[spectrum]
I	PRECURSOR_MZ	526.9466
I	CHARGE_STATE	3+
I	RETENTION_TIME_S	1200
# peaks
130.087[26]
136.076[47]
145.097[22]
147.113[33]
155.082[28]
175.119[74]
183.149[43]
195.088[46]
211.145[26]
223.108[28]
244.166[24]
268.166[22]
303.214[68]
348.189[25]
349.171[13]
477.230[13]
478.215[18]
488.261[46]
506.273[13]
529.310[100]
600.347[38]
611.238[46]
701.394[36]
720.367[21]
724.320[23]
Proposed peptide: HGPLTVDGTTAPEKR [confident]
Mods: none | Mass error: +1.1 ppm | Matched intensity: 64% | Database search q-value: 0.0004 | Organism: Equus caballus | Neutral mass: 1577.818 Da | Order taken from the database: H1-G2, P3-T5, V6-D7, G8-T9, P12-E13
Matched peaks: 175.12 = y1, 303.21 = y2, 529.31 = y4, 600.35 = y5, 701.39 = y6, 195.09 = b2, 506.27 = b5, 720.37 = b7, 488.26 = b5-H2O, 155.08 = int. GP, 183.15 = int. PL-CO, 211.15 = int. PL, 268.17 = int. GPL

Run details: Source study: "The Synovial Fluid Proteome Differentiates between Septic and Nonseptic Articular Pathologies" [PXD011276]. Origin (species): Equus caballus. Sample details: material: synovial fluid; health: osteochondrosis; extract: ProteoMiner low-abundance protein enrichment, on-bead tryptic digest. Proteins were cut into peptides with trypsin. Note that the instrument was Q Exactive.